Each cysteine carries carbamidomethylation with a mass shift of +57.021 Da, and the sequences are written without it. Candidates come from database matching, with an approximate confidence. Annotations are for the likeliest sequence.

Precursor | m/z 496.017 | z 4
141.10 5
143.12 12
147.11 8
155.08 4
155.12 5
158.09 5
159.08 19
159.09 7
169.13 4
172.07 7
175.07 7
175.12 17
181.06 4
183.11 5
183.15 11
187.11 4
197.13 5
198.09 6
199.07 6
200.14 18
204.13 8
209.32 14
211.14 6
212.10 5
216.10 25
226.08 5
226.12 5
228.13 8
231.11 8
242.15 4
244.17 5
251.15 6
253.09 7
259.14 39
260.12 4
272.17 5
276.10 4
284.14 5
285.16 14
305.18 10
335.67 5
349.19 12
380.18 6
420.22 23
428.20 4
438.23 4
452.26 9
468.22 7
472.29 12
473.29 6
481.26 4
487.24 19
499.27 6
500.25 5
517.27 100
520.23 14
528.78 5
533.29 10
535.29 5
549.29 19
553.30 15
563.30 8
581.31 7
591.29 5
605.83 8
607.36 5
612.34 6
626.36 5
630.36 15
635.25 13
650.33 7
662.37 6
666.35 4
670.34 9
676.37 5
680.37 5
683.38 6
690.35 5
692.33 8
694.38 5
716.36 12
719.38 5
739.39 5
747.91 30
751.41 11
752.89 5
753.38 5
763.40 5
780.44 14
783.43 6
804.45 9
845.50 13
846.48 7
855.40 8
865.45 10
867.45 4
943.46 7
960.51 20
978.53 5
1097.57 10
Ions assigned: 175.12 (y1 +R), 349.19 (y3 +SS), 420.22 (y4 +A), 517.27 (y5 +P), 259.14 (y5(2+)), 630.36 (y6 +L), 960.51 (y9 +DSK), 1097.57 (y10 +H), 549.29 (y10(2+)), 605.83 (y11(2+) +L), 662.37 (y12(2+) +L), 747.91 (y14(2+) +GN), 804.45 (y15(2+) +I), 159.08 (b2 +SA), 260.12 (b3 +T), 158.09 (y1-NH3), 499.27 (y5-H2O), 500.25 (y5-NH3), 612.34 (y6-H2O), 739.39 (y14-NH3(2+)), 753.38 (b8-H2O), 172.07 (int. GN), 175.07 (int. SS), 183.15 (int. LP-CO), 198.09 (int. TN-H2O), 200.14 (int. NI-CO), 211.14 (int. LP), 216.10 (int. TN), 228.13 (int. NI), 251.15 (int. LH), 253.09 (int. HD), 285.16 (int. NIG), 468.22 (int. HDSK)
Likeliest peptide: SATNIGNLLHDSKLPASSR
Chance of being right: 99%
Mods: none
Chemical formula: C83H141N27O29
From protein: Histidine--tRNA ligase, cytoplasmic (TGGT1_280600, S7W2N3)
Taxon: Toxoplasma gondii
Order not fixed by the main ion series: S1-A2, G6-N7, D11-K13

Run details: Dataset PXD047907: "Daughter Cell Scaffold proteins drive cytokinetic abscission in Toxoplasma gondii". The specimen is from Toxoplasma gondii GT1. Sample details: material: tachyzoites. The protein sample was treated with trypsin for digestion. The mass spectrometer was Q Exactive.